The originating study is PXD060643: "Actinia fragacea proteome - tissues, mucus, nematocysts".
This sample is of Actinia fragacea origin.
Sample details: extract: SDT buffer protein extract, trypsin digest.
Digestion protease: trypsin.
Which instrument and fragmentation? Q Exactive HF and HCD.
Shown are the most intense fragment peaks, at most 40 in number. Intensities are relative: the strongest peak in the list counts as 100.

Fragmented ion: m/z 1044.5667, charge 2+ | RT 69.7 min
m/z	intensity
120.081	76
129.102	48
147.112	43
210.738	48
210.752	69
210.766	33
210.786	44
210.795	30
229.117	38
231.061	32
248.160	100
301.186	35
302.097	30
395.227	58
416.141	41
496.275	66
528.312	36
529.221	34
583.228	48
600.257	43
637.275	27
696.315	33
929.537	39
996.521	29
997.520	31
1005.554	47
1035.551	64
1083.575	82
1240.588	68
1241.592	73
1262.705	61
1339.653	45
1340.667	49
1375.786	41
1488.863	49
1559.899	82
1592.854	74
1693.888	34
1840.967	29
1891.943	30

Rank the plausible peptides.
DDANLALLTRPELGITFTK
Probability correct: 0.99

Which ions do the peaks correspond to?
248.16 is y2, 1559.90 is y14, 1083.58 is b10, 120.08 is F immonium, 1592.85 is b15, 496.28 is y4, 1035.55 is parent-H2O^2, 1262.71 is y11, 395.23 is y3, 1488.86 is y13, 129.10 is y1-H2O, 583.23 is b6-NH3, 1005.55 is y9, 147.11 is y1, 600.26 is b6, 416.14 is b4, 1375.79 is y12, 929.54 is y17^2, 1693.89 is b16, 529.22 is b5, 696.32 is b7-NH3, 231.06 is b2, 302.10 is b3, 1840.97 is b17

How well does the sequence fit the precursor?
m/z calculated: 1044.5704. Resulting error: -3.6 ppm.

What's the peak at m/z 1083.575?
The signal at m/z 1083.575 is annotated b10: the first 10 residues (DDANLALLTR), charge 1+.

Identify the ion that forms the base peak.
What appears at m/z 248.160 is y2, namely the last 2 residues (TK), charge 1+.

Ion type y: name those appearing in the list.
y1, y2, y3, y4, y9, y11, y12, y13, y14 and y17.